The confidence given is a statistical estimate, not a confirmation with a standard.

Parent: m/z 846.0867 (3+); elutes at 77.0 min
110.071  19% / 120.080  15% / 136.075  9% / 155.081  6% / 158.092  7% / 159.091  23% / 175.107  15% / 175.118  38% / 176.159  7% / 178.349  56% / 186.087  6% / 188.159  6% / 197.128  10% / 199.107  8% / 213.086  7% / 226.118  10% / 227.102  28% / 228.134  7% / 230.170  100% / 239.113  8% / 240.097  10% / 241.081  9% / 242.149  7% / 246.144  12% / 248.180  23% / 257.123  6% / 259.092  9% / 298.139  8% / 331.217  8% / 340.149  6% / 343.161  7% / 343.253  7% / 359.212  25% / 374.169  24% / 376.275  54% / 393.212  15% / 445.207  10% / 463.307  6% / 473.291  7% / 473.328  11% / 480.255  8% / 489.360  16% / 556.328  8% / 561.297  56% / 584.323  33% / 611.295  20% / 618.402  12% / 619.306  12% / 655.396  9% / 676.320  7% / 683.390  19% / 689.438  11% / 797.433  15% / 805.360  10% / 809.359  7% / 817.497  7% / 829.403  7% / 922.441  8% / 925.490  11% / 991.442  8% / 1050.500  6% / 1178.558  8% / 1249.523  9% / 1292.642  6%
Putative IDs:
  (tmt)-EPQVNQQQLQQLM(ox)DMGFTR: 0.90
Mods: a TMT 6/10/11-plex tag on the N-terminus and oxidation on M13; Intensity explained: 36%; Backbone bonds with an ion: 8 of 18; Neutral mass: 2535.238 Da; Order not fixed by the main ion series: P2-Q3, Q7-D14, G16-T18
Annotated peaks:
immonium F 120.080
y1-NH3 158.092
y1 175.118
cleaved tag 230.170
a1 331.217
b1 359.212
y4 480.255
a3 556.328
b3 584.323
y5 611.295
a4 655.396
b4 683.390
b5 797.433
y7-CH4SO 809.359
y8-CH4SO 922.441
b6 925.490
y9-CH4SO 1050.500
y10-CH4SO 1178.558
Further peaks fit a co-eluting peptide: (tmt)-M(ox)SPDEGQEELEEVQAELK(tmt), charge 3, m/z 845.75; its peaks: y1 376.275, y2 489.360, y3 618.402, b4 676.320, y4 689.438, b5 805.360, y5 817.497

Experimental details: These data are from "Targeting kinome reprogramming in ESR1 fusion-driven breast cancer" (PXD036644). Species in the dataset: Homo sapiens and Mus musculus. Cryo-pulverized tumors lysed in 8M urea, LysC/trypsin digested, TMT11 labelled, high-pH RP fractionated (96 to 25 fractions); Fe-NTA phosphopeptide enrichment; Easy-nLC 1200 with Orbitrap Fusion Lumos, HCD. Sample details: material: patient-derived xenograft tumor; clinical group: ER-positive breast cancer; fraction: 05. Protein digestion was performed with trypsin. Precursor fragmentation: HCD.